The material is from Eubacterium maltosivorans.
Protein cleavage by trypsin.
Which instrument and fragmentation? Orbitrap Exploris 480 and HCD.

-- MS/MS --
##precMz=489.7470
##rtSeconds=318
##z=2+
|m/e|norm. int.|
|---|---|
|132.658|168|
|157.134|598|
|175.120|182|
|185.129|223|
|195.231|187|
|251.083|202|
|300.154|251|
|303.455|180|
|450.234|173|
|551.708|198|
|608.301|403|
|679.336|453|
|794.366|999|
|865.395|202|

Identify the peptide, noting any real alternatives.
{"ALDAGTTSSR": "confident, 99%"}

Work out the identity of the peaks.
* 157.13 = a2
* 175.12 = y1
* 185.13 = b2
* 300.15 = b3
* 450.23 = y4
* 608.30 = y6
* 679.34 = y7
* 794.37 = y8

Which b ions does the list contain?
b2 and b3.

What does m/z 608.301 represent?
The ion at m/z 608.301 is y6, corresponding to the last 6 residues (GTTSSR), charge 1+.